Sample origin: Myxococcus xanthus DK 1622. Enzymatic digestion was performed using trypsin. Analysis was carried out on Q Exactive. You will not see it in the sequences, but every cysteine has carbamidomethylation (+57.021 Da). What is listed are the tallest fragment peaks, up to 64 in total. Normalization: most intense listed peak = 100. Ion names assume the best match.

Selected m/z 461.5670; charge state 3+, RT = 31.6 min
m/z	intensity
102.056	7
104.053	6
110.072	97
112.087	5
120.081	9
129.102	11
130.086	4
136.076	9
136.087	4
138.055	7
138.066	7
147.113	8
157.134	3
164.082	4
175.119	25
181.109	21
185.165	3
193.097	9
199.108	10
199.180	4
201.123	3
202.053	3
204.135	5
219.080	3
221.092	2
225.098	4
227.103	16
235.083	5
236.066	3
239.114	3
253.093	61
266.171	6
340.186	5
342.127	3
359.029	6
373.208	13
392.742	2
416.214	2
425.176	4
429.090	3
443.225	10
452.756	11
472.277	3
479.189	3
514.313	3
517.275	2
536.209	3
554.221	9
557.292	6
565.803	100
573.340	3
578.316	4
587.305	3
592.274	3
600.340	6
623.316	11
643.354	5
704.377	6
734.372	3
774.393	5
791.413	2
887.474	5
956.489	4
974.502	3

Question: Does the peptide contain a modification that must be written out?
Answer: No.

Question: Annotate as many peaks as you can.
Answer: 175.119 y1 +R, 266.171 y4²⁺ +SLR, 791.413 y6 +ME, 452.756 y7²⁺ +L, 517.275 y8²⁺ +E, 565.803 y9²⁺ +P, 623.316 y10²⁺ +D, 253.093 b2 +HD, 479.189 b4 +PE, 592.274 b5 +L, 514.313 y4-NH3, 643.354 y5-NH3, 774.393 y6-NH3, 887.474 y7-NH3, 557.292 y9-NH3²⁺, 235.083 b2-H2O, 225.098 a2, 199.108 internal PE-CO, 201.123 internal SL, 227.103 internal PE, 340.186 internal PEL, 342.127 internal DPE, 102.056 imm E, 104.053 imm M, 110.072 imm H, 112.087 imm R-NH3

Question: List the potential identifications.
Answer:
1) HDPELMESLRR [firm, 99%]
Likely interfering peptide: HTGEEPFDVPEK [z=3] - 147.113 y1, 239.114 b2, 373.208 y3, 425.176 b4, 472.277 y4, 554.221 b5, 587.305 y5, 734.372 y6